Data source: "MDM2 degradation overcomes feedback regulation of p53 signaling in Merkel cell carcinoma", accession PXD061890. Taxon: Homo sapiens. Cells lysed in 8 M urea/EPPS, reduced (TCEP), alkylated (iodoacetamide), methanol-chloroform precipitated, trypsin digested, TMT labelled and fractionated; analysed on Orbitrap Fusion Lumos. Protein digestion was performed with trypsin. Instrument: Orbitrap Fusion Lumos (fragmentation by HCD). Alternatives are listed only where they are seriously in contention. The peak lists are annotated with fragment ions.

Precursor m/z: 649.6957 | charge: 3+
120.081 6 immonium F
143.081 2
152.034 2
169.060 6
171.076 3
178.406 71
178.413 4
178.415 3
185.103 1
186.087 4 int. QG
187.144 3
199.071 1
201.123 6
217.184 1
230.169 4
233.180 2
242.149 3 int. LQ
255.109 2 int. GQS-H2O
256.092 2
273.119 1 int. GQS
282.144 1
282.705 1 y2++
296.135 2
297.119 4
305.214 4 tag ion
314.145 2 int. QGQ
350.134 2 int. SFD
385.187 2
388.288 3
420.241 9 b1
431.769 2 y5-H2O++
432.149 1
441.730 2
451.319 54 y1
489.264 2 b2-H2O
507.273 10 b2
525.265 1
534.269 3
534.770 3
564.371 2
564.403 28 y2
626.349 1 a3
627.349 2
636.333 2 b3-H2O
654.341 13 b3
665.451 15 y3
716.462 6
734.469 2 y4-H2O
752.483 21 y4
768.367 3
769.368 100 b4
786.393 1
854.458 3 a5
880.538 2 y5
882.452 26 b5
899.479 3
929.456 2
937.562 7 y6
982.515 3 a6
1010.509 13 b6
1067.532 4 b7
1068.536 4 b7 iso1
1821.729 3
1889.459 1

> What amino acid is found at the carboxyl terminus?
The residue is lysine (K).

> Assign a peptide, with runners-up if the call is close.
[+304.2071]-DSFDLQGQSTLK[+304.2071] (confidence 0.99)

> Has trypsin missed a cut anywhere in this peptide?
None were missed.

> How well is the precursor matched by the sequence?
The theoretical m/z is 649.6941, which gives an error of +2.4 ppm.

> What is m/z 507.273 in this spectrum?
The peak at m/z 507.273 comes from b2, that is, the first 2 residues (DS), charge 1+.